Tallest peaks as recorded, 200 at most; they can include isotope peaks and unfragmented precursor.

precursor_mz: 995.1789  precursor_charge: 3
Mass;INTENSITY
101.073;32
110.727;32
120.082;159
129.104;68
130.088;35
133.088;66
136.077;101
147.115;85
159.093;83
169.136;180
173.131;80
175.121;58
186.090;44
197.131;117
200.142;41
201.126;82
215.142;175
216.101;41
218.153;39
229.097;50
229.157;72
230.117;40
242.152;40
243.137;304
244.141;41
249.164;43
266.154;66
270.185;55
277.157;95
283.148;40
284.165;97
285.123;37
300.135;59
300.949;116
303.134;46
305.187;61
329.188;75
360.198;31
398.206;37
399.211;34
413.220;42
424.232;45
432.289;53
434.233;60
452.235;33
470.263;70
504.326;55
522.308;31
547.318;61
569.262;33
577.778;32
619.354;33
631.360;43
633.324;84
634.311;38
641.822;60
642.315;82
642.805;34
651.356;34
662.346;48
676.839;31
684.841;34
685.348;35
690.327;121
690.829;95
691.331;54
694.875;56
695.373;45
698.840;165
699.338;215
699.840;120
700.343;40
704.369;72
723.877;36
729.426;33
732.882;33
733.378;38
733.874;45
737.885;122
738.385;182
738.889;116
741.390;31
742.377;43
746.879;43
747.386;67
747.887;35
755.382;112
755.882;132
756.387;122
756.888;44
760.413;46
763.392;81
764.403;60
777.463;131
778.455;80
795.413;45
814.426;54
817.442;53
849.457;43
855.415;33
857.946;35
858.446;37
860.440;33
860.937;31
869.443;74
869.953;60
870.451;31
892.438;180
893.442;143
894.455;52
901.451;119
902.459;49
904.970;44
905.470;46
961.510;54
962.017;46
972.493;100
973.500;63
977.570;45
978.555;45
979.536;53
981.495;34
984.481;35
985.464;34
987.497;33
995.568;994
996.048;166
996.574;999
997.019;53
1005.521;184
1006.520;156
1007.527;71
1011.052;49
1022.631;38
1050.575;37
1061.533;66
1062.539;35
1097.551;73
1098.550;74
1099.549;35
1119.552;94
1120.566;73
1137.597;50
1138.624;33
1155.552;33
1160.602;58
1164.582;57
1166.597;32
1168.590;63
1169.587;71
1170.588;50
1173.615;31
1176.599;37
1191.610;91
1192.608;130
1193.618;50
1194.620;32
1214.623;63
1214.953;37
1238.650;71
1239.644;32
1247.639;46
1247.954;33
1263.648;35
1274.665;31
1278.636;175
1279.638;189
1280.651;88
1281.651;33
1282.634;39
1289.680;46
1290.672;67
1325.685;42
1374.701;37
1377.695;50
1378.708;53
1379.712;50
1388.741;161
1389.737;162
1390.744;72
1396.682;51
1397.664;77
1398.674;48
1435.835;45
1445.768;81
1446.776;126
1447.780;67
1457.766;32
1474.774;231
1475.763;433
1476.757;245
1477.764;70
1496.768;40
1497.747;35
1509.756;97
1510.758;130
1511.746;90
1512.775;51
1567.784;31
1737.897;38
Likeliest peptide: IETLM[Oxidation]NHEIANNLPVSWLETDIESAK
Match probability: 0.99
Competing matches: n/a
Mods: oxidation on M5
Formula: C130H207N33O45S
Error: +16.9 ppm
Intensity explained: 37%
Cleavages seen: 19 of 25
Peaks accounted for:
129.104: y1-H2O
130.088: y1-NH3
147.115: y1
159.093: Imm-W
200.142: y2-H2O
201.126: y2-NH3
215.142: a2
218.153: y2
243.137: b2
244.141: b2 isotope
266.154: int. PVS-H2O
284.165: int. PVS
300.135: int. ANN
305.187: y3
413.220: int. IANN
434.233: y4
547.318: y5
641.822: b11^2+
662.346: y6
690.327: b12-NH3^2+
690.829: b12-NH3^2+ isotope
691.331: b12-NH3^2+ 2nd isotope
698.840: b12^2+
699.338: b12^2+ isotope
699.840: b12^2+ 2nd isotope
700.343: b12^2+ 3rd isotope
737.885: y13^2+
738.385: y13^2+ isotope
738.889: y13^2+ 2nd isotope
755.382: b13^2+
755.882: b13^2+ isotope
756.387: b13^2+ 2nd isotope
756.888: b13^2+ 3rd isotope
763.392: y7
855.415: b7
892.438: y8
893.442: y8 isotope
981.495: b17-NH3^2+
1005.521: y9
1006.520: y9 isotope
1007.527: y9 2nd isotope
1097.551: b9
1098.550: b9 isotope
1099.549: b9 2nd isotope
1168.590: b10
1169.587: b10 isotope
1170.588: b10 2nd isotope
1191.610: y10
1192.608: y10 isotope
1193.618: y10 2nd isotope
1194.620: y10 3rd isotope
1278.636: y11
1279.638: y11 isotope
1280.651: y11 2nd isotope
1281.651: y11 3rd isotope
1282.634: b11
1377.695: y12
1378.708: y12 isotope
1379.712: y12 2nd isotope
1396.682: b12
1474.774: y13
1509.756: b13
1510.758: b13 isotope

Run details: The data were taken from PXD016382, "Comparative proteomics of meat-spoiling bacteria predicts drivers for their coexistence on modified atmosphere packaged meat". Recorded for this sample: material: bacterial cells; medium: meat simulation medium; time: exponential growth phase. Proteolytic enzyme: trypsin. Spectra from Q Exactive HF-X, fragmentation method HCD.